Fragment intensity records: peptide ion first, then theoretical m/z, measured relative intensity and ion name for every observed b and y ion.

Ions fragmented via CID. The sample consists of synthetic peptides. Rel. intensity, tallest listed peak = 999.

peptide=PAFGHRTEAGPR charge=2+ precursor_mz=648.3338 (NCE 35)
272.1717	30	y2
316.1656	30	b3
329.1932	50	y3
373.1870	20	b4
384.2010	20	b7 2+
400.2303	999	y4
448.7223	10	b8 2+
462.2439	80	y8 2+
484.2408	10	b9 2+
490.7547	40	y9 2+
510.2459	90	b5
512.7516	50	b10 2+
529.2729	50	y5
561.2780	40	b11 2+
564.2889	120	y10 2+
599.8074	60	y11 2+
630.3206	539	y6
666.3470	100	b6
767.3947	50	b7
786.4217	20	y7
896.4373	879	b8
967.4744	70	b9
980.5021	10	y9
1024.4958	110	b10
1121.5487	70	b11

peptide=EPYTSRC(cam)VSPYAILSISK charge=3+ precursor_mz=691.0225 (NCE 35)
234.1448	30	y2
347.2289	70	y3
434.2609	260	y4
447.7684	10	y8 2+
496.2948	999	y9 2+
497.2266	130	b8 2+
539.8108	380	y10 2+
540.7426	60	b9 2+
547.3450	170	y5
578.2457	10	b5
660.4291	200	y6
669.3603	30	y12 2+
670.8006	80	b11 2+
731.4662	230	y7
747.4109	70	y13 2+
762.8612	20	b13 2+
790.9269	80	y14 2+
841.4507	110	y15 2+
894.3774	80	b7
922.9824	80	y16 2+
962.9773	10	b17 2+
991.5823	759	y9
993.4459	140	b8
1078.6143	330	y10
1080.4779	60	b9

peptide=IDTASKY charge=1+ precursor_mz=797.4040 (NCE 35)
310.1761	170	y2
330.1660	90	b3
397.2082	210	y3
401.2031	100	b4
468.2453	70	y4
488.2351	310	b5
569.2930	999	y5
616.3301	390	b6
684.3199	70	y6

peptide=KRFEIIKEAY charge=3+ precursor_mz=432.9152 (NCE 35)
182.0812	460	y1
253.1183	70	y2
281.1608	60	b4 2+
285.2033	10	b2
312.1736	150	y5 2+
337.7029	190	b5 2+
368.7156	60	y6 2+
394.2449	70	b6 2+
433.2369	10	y7 2+
458.2924	50	b7 2+
510.2558	460	y4
522.8137	140	b8 2+
558.3322	999	b9 2+
561.3143	60	b4
584.8217	250	y9 2+
623.3399	589	y5
674.3984	50	b5
736.4240	110	y6
787.4825	80	b6

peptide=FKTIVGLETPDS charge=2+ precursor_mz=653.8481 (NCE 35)
221.0768	20	y2
276.1707	100	b2
318.1296	859	y3
377.2183	20	b3
419.1772	440	y4
490.3024	200	b4
495.2870	20	b9 2+
543.8134	30	b10 2+
548.2198	689	y5
580.3139	20	y11 2+
589.3708	999	b5
601.3268	430	b11 2+
646.3923	20	b6
661.3039	20	y6
718.3254	869	y7
759.4763	759	b7
817.3938	390	y8
888.5189	609	b8
930.4778	50	y9
989.5666	789	b9
1031.5255	170	y10
1201.6464	10	b11

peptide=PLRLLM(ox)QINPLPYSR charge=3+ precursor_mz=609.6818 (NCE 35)
211.1441	30	b2
261.6372	30	y4 2+
262.1510	10	y2
367.2452	160	b3
370.7280	30	b6 2+
423.7271	110	y7 2+
425.2143	40	y3
434.7573	300	b7 2+
480.3293	40	b4
491.2993	340	b8 2+
522.2671	649	y4
544.2984	30	y9 2+
548.3208	829	b9 2+
593.4133	150	b5
596.8472	240	b10 2+
617.8161	10	y10 2+
635.3511	50	y5
653.3892	330	b11 2+
674.3581	20	y11 2+
701.9156	20	b12 2+
730.9001	30	y12 2+
732.4039	999	y6
740.4487	60	b6
783.4473	10	b13 2+
808.9507	70	y13 2+
826.9633	10	b14 2+
846.4468	539	y7
868.5073	100	b7
959.5309	30	y8
981.5914	100	b8
1095.6343	100	b9

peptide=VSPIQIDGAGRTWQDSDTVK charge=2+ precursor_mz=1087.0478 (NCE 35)
347.2289	90	y3
397.2445	30	b4
462.2558	30	y4
525.3031	50	b5
549.2878	440	y5
598.3251	20	b12 2+
618.3044	20	y10 2+
638.3872	70	b6
646.8151	20	y11 2+
664.3148	90	y6
691.3647	10	b13 2+
710.8444	60	y13 2+
753.4141	270	b7
755.3940	30	b14 2+
768.3578	40	y14 2+
792.3734	60	y7
810.4356	40	b8
812.9075	40	b15 2+
824.8999	60	y15 2+
856.4235	10	b16 2+
881.4727	70	b9
888.9292	90	y16 2+
913.9370	50	b17 2+
938.4942	70	b10
964.4609	160	b18 2+
978.4527	110	y8
993.9976	949	y18 2+
1013.9951	60	b19 2+
1037.5137	140	y19 2+
1079.5004	240	y9
1094.5953	60	b11
1195.6429	100	b12
1235.6014	50	y10
1292.6229	150	y11
1363.6600	40	y12
1381.7223	100	b13
1420.6815	999	y13
1509.7809	120	b14
1535.7085	140	y14
1624.8077	519	b15
1648.7925	100	y15
1711.8398	20	b16
1776.8511	20	y16
1826.8668	140	b17
1927.9144	20	b18